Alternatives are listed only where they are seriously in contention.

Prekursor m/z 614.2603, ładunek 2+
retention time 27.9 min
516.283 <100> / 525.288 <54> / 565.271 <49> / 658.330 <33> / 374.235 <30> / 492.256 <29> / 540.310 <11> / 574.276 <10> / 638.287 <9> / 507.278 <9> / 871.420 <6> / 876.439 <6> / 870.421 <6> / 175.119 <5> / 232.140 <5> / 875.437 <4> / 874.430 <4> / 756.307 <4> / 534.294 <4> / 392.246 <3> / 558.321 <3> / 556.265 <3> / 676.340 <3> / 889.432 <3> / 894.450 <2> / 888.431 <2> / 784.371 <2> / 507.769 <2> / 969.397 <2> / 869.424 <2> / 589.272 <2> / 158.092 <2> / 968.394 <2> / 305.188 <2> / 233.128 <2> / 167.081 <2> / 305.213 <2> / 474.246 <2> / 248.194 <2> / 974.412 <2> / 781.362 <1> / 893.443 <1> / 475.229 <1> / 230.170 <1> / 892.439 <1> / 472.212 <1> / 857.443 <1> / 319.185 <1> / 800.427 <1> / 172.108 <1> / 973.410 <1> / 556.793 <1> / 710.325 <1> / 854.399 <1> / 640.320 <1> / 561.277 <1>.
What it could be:
1) (tmtpro)-S(ph)PS(ph)PYGR | 0.99
Chemical formula: C41[13C]7H77N11[15N]2O20P2
Mass error: +0.2 ppm
Intensity explained: 32%
Bonds covered: 4 of 6
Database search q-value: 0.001
Protein: Cyclin-dependent kinase 12 (CDK12, Q9NYV4)
Protein positions: 323-329
Species: Homo sapiens
Stretches of unproven order: P2-S3, P4-Y5
Peak identities:
mz,ion
175.119,y1
232.140,y2
492.256,y4
756.307,y6
472.212,b1
158.092,y1-17
474.246,y4-18
475.229,y4-17
561.277,y5-98
658.330,y6-98
638.287,b3-98
565.271,p-98^2
305.213,intact tag

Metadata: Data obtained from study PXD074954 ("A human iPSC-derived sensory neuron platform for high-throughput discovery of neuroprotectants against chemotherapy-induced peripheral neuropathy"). The biological source of the sample is Homo sapiens. Sample details: run type: fraction series; extract: Fe-NTA phosphopeptide enrichment; fraction: 17. Proteolytic enzyme: trypsin. The instrument in this experiment was Orbitrap Ascend; ions were fragmented by HCD.